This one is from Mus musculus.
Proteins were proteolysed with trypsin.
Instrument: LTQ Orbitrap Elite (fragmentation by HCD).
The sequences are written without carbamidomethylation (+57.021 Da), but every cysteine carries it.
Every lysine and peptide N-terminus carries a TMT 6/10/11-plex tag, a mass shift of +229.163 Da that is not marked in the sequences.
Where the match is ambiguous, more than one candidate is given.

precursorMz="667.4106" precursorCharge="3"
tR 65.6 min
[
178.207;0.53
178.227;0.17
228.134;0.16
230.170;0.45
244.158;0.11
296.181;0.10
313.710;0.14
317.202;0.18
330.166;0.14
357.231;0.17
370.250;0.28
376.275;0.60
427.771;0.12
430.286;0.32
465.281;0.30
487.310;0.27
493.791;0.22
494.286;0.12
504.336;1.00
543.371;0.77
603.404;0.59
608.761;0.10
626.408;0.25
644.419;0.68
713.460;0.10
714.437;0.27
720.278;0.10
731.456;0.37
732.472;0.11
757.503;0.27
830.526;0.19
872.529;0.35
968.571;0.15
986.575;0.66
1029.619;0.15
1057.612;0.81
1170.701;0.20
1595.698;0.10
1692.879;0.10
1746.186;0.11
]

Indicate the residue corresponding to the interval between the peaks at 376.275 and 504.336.
The step is 128.061; glutamine (Q) has residue mass 128.059 and matches it.

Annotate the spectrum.
376.275 (y1 +K), 504.336 (y2 +Q), 603.404 (y3 +V), 731.456 (y4 +Q), 830.526 (y5 +V), 317.202 (b1 +S), 430.286 (b2 +I), 543.371 (b3 +I), 644.419 (b4 +T), 757.503 (b5 +L), 872.529 (b6 +D), 986.575 (b8 +GG), 1057.612 (b9 +A), 1170.701 (b10 +L), 487.310 (y2-NH3), 244.158 (y2-NH3²⁺), 714.437 (y4-NH3), 626.408 (b4-H2O), 968.571 (b8-H2O), 1029.619 (a9), 228.134 (int VQ), 330.166 (int TLD), 230.170 (tag ion)

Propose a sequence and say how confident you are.
SIITLDGGALVQVQK
Estimated confidence: 0.99

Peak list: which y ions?
y1, y2, y3, y4 and y5.